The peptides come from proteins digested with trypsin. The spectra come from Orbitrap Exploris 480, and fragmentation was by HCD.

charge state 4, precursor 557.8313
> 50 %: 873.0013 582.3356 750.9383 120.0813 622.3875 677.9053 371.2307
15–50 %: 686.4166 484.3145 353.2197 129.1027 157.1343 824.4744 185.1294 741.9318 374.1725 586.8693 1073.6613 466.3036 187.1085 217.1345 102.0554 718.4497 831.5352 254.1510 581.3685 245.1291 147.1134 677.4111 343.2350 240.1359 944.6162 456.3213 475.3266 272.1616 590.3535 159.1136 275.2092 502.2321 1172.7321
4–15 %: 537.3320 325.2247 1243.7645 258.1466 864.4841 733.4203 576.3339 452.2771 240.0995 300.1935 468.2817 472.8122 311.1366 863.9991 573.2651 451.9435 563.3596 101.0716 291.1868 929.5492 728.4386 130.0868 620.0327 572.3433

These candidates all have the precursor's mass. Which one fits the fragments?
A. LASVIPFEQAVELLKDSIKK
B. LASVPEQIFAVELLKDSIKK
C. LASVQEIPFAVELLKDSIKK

Answer: A, LASVIPFEQAVELLKDSIKK.

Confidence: secure, 99%
Matched peaks:
873.0013	y15^2
582.3356	y15^3
750.9383	y13^2
120.0813	imm F
622.3875	y11^2
677.9053	y12-NH3^2
371.2307	b4
686.4166	y12^2
484.3145	b5
353.2197	b4-H2O
129.1027	y1-H2O
157.1343	a2
824.4744	y14^2
185.1294	b2
741.9318	y13-H2O^2
374.1725	internal PFE
586.8693	y10^2
1073.6613	y9
466.3036	b5-H2O
187.1085	internal SV
217.1345	internal PF-CO
102.0554	imm E
718.4497	y6
831.5352	y7
254.1510	b3-H2O
581.3685	b6
245.1291	internal PF
147.1134	y1
677.4111	y12-H2O^2
343.2350	a4
240.1359	internal ASV-H2O
944.6162	y8
456.3213	a5
475.3266	y4
272.1616	b3
590.3535	y5
159.1136	y4^3
275.2092	y2
502.2321	internal PFEQ
1172.7321	y10
537.3320	y9^2
1243.7645	y11
258.1466	internal ASV
864.4841	y15-NH3^2
300.1935	internal SVI
472.8122	y8^2
863.9991	y15-H2O^2
573.2651	internal PFEQA
563.3596	b6-H2O
101.0716	imm Q
929.5492	y16^2
728.4386	b7
130.0868	y1-NH3
620.0327	y16^3
572.3433	y5-H2O